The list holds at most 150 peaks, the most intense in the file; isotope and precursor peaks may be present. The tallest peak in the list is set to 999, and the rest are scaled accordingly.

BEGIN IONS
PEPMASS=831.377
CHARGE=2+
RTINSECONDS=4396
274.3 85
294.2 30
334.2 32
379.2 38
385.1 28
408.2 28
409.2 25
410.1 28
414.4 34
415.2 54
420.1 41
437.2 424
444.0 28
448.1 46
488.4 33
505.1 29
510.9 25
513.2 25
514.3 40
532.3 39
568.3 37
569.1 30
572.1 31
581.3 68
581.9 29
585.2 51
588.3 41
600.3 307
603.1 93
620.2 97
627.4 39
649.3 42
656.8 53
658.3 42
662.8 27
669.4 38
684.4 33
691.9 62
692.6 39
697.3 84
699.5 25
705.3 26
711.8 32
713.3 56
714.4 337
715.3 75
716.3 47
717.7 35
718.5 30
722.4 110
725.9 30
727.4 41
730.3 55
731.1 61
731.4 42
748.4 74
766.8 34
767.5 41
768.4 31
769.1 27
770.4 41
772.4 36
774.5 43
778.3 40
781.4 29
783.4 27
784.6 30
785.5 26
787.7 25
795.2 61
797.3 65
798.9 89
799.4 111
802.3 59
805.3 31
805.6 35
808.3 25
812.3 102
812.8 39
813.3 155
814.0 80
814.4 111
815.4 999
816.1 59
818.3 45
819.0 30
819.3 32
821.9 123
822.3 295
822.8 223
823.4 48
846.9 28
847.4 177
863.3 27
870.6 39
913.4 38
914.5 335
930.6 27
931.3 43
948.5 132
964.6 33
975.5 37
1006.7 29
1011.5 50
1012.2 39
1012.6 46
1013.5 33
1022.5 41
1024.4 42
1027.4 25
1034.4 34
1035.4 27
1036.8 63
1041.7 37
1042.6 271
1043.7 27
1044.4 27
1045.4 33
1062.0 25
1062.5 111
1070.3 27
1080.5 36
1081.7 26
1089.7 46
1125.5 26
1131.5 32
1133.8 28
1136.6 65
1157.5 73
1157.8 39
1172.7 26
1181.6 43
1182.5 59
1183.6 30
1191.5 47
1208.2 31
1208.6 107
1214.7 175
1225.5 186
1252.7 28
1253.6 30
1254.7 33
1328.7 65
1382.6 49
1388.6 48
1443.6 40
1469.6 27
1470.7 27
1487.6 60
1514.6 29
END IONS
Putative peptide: AFDNGDQVTNYYVR
Confidence in the match: confident
Lower-ranked matches: nothing close
PTMs: none; Chemical formula: C73H104N20O25; Matched intensity: 48%; Cleavages seen: 11 of 13; From protein: Fibronectin type-III domain-containing protein (AB1Y20_019659, A0AB34JV90); Taxon: Prymnesium parvum
Annotation: 274.3 y2+ | 334.2 b3+ | 437.2 y3+ | 448.1 b4+ | 600.3 y4+ | 603.1 b6-NH3+ | 620.2 b6+ | 697.3 y5-NH3+ | 714.4 y5+ | 715.3 y5+ isotope | 722.4 y12++ | 730.3 b7-H2O+ | 748.4 b7+ | 815.4 y6+ | 822.3 parent-H2O++ | 847.4 b8+ | 914.5 y7+ | 948.5 b9+ | 1042.6 y8+ | 1043.7 y8+ isotope | 1062.5 b10+ | 1208.6 b11-NH3+ | 1214.7 y10+ | 1225.5 b11+ | 1388.6 b12+ | 1443.6 y12+ | 1469.6 b13-H2O+ | 1487.6 b13+

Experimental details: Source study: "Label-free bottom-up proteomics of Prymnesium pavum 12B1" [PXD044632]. organism=Prymnesium parvum. Recorded for this sample: strain: 12B1; material: lyophilized cell pellet; extract: tryptic peptides (urea/SDS lysate). Protein cleavage by trypsin. Peptides were fragmented with CID and the spectra were recorded on Orbitrap Fusion. Low-resolution MS/MS; allow 0.5 m/z on fragment masses.